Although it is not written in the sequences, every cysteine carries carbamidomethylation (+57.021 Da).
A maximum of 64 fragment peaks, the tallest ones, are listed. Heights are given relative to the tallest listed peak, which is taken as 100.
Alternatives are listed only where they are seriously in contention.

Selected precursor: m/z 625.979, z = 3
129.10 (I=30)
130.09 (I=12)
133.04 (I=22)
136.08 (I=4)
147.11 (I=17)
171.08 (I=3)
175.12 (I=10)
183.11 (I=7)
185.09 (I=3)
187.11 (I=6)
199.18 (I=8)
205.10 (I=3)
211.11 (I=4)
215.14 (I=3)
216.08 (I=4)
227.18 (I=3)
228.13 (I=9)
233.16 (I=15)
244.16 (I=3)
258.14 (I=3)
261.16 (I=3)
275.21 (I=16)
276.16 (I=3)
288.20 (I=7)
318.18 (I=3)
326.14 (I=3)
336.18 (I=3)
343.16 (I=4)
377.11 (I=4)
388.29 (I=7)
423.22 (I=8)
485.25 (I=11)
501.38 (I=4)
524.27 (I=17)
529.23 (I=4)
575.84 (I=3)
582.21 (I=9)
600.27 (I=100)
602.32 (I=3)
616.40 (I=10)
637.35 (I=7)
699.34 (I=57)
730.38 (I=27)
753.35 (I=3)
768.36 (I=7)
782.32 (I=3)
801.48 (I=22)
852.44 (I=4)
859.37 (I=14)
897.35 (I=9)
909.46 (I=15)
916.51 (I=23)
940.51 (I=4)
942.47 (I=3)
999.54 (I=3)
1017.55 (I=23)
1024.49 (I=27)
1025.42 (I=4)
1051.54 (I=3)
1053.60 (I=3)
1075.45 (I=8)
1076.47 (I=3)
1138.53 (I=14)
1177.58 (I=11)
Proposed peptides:
1) DRVNDVCTN[Deamidated]GQDLIKK | 99%
Calculated mass: 1874.9156 Da
Intensity explained: 59%
Bonds covered: 11 of 15
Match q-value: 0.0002
Source protein: Spectrin alpha chain, non-erythrocytic 1 (Sptan1, P16546)
Position in protein: 1924-1939
Taxon: Mus musculus
Order taken from the database: D1-N4, G10-Q11
Matched peaks: [(147.11, "y1"), (275.21, "y2"), (388.29, "y3"), (501.38, "y4"), (616.40, "y5"), (801.48, "y7"), (916.51, "y8"), (1017.55, "y9"), (1177.58, "y10"), (485.25, "b4"), (600.27, "b5"), (699.34, "b6"), (859.37, "b7"), (1075.45, "b9"), (129.10, "y1-18"), (130.09, "y1-17"), (999.54, "y9-18"), (199.18, "internal LI-28"), (227.18, "internal LI"), (377.11, "internal CTN[Deamidated]"), (133.04, "imm C(cam)")]

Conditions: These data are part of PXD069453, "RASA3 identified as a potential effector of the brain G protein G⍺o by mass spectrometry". Source organism: Mus musculus. Experimental condition: material: whole brain lysate immunoprecipitate; treatment: control IgG IP; extract: gel plug in-gel tryptic digest. The digesting enzyme was trypsin. The peptides were measured on Q Exactive Plus.